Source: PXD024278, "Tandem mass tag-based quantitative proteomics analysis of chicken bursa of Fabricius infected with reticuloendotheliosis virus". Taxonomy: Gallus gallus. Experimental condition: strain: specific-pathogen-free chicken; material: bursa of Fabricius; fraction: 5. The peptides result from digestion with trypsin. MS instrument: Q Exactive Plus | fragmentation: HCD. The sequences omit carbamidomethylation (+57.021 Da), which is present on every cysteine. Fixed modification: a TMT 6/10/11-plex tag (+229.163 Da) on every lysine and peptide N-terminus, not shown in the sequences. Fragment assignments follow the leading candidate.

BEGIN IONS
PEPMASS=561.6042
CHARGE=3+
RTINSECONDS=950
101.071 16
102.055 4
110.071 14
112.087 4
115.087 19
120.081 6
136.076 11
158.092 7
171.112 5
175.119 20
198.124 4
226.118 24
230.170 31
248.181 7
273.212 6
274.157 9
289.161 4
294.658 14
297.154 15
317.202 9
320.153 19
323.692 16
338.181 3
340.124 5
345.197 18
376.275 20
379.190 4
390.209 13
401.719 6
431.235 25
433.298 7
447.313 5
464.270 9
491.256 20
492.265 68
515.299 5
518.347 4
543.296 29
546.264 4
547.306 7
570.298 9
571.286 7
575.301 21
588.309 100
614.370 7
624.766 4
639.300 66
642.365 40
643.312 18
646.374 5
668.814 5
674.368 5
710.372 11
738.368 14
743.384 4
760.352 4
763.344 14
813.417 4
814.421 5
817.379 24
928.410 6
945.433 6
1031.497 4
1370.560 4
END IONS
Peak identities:
m/z 175.119: y1+ +R
m/z 390.209: y4+ +GTG
m/z 491.256: y5+ +T
m/z 588.309: y6+ +P
m/z 294.658: y6++
m/z 760.352: y8+ +GD
m/z 817.379: y9+ +G
m/z 945.433: y10+ +Q
m/z 345.197: b1+ +D
m/z 492.265: b2+ +F
m/z 639.300: b3+ +M(ox)
m/z 738.368: b4+ +V
m/z 158.092: y1-NH3+
m/z 570.298: y6-H2O+
m/z 571.286: y6-NH3+
m/z 928.410: y10-NH3+
m/z 575.301: b3-CH4SO+
m/z 674.368: b4-CH4SO+
m/z 1031.497: b8-CH4SO+
m/z 317.202: a1+
m/z 464.270: a2+
m/z 710.372: a4+
m/z 101.071: Q immonium
m/z 112.087: R-NH3 immonium
m/z 120.081: F immonium
m/z 230.170: tag ion
Proposed sequence: DFM(ox)VQGGDPTGTGR
Conf.: 0.99
Not ruled out: -
Chemical formula: C67[13C]4H112N19[15N]O25S
Mass error: -1.5 ppm
Share of listed intensity explained: 57%
Cleavages seen: 10 of 13
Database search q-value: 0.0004
Measured neutral mass: 1681.791 Da
Probable second peptide in the scan: SPEVPQAVPDGQAR [z=3] - y4+ 431.235, b3+ 543.296, y5+ 546.264, b4+ 642.365, y6+ 643.312, y8+ 813.417